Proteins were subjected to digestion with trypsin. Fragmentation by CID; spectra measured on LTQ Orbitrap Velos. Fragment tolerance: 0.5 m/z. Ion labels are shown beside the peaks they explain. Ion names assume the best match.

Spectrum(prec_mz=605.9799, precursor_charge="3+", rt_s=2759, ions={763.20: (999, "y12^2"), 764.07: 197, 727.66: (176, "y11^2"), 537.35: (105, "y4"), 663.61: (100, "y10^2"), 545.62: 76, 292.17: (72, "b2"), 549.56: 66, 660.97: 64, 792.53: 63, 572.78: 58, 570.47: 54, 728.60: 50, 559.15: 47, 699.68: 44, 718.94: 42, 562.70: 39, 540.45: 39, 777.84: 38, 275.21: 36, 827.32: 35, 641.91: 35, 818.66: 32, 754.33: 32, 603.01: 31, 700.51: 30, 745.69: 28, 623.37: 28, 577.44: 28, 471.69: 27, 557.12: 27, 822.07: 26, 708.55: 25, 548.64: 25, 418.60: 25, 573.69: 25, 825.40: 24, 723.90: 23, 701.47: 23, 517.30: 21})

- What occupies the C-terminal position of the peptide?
  Arginine [R].

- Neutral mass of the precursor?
  That works out to 1814.918 Da: (m/z − 1.00728) × 3.

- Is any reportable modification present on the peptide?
  No, nothing to report.

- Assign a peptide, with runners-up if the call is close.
  1) YQAQLDRIQYPQHR, probability 99%

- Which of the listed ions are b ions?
  b2.

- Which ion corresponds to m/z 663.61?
  The ion at m/z 663.61 is y10^2, corresponding to the last 10 residues (LDRIQYPQHR), charge 2+.

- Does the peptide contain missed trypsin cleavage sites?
  No cut occurred after R7, so the count is 1.